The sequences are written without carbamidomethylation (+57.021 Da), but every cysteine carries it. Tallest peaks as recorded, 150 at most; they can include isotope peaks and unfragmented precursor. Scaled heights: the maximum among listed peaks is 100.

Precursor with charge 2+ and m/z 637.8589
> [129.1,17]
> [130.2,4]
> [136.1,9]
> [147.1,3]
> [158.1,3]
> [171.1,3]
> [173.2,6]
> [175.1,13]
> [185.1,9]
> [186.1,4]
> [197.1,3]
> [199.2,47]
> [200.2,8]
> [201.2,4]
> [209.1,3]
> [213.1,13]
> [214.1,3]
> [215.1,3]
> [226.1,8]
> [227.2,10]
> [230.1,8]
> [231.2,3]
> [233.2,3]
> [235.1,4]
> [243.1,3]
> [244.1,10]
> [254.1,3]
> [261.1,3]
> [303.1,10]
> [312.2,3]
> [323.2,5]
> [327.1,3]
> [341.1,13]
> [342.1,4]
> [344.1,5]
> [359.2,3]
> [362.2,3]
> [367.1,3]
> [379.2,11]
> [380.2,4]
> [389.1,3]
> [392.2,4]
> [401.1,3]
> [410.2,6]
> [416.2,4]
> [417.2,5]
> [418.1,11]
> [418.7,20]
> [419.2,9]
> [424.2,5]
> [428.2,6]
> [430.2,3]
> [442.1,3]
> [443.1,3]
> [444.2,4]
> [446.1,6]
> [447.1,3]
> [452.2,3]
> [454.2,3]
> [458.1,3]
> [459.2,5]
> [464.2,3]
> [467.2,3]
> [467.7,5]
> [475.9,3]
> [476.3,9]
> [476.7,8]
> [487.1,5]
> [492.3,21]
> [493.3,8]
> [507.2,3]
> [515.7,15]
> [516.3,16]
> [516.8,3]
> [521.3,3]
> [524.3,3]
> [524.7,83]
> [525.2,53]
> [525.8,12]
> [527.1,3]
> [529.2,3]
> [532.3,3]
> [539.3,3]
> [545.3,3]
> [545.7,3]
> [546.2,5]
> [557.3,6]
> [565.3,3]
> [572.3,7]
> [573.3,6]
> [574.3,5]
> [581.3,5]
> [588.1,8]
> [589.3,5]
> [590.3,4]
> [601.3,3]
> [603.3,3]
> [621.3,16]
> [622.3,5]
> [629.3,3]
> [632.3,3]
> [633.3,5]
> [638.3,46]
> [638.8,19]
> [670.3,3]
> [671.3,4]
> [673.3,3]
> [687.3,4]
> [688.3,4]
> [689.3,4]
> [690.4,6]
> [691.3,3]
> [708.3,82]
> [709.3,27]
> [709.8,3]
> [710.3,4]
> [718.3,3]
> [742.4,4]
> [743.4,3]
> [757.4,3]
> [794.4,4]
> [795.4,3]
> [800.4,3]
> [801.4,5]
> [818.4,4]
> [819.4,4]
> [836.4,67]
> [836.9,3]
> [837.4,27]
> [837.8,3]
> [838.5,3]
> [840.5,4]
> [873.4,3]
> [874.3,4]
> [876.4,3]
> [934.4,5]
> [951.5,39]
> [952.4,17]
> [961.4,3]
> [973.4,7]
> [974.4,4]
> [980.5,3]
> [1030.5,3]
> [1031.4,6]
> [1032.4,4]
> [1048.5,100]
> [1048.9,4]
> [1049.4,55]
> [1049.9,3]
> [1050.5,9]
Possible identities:
1. LIPDKSELGFR: very strong
PTMs: none
Molecular formula: C58H95N15O17
Cleavages seen: 8 of 10
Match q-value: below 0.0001
Observed mass: 1273.703 Da
Order taken from the database: G9-F10
Identified fragments: 1048.5 (y(9)) | 524.7 (y(9)++) | 708.3 (y(6)) | 836.4 (y(7)) | 199.2 (a(2)) | 951.5 (y(8)) | 709.3 (y(6) iso1) | 492.3 (y(4)) | 418.7 (y(7)++) | 952.4 (y(8) iso1) | 621.3 (y(5)) | 515.7 (y(9)-H2O++) | 175.1 (y(1)) | 379.2 (y(3)) | 227.2 (b(2)) | 476.3 (y(8)++) | 493.3 (y(4) iso1) | 1031.4 (y(9)-NH3) | 934.4 (y(8)-NH3) | 622.3 (y(5) iso1) | 380.2 (y(3) iso1) | 1032.4 (y(9)-NH3 iso1) | 603.3 (y(5)-H2O) | 1030.5 (y(9)-H2O) | 362.2 (y(3)-NH3) | 158.1 (y(1)-NH3) | 209.1 (b(2)-H2O)

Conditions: organism=Trichodesmium erythraeum IMS101. Recorded for this sample: strain: IMS101. Protein cleavage by trypsin. Tandem mass spectra were obtained on Orbitrap Fusion. Fragment tolerance: 0.5 m/z.